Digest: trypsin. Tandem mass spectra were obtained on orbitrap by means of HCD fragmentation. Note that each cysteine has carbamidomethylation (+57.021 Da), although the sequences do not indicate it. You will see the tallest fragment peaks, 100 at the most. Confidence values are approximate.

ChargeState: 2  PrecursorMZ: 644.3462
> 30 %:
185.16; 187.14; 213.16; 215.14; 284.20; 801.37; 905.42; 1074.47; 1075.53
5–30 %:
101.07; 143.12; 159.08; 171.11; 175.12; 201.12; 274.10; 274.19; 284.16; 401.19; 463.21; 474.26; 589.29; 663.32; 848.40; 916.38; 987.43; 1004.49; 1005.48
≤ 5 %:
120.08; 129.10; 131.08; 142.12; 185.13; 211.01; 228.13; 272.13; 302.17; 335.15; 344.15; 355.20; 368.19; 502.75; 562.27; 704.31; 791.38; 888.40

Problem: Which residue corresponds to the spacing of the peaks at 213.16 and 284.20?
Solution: Gap of 71.04 observed, consistent with residue mass 71.04 for alanine (A).

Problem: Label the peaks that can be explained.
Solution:
* 175.12 = y1
* 335.15 = y2
* 463.21 = y3
* 562.27 = y4
* 663.32 = y5
* 791.38 = y6
* 848.40 = y7
* 905.42 = y8
* 1004.49 = y9
* 502.75 = y9 2+
* 1075.53 = y10
* 213.16 = b2
* 284.20 = b3
* 888.40 = y8-NH3
* 185.16 = a2
* 143.12 = internal AV-CO
* 171.11 = internal AV
* 185.13 = internal IA
* 201.12 = internal TV
* 228.13 = internal VQ
* 344.15 = internal GGQT
* 101.07 = imm Q

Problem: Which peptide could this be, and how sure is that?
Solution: VIAVGGQTVQCR (99%)
Further peaks fit a co-eluting peptide: TLSADPDDAEVR/2 at m/z 644.81, with b2 215.14, y2 274.19, b3 302.17, y4 474.26, y5 589.29, y7 801.37, y9 987.43, y10 1074.47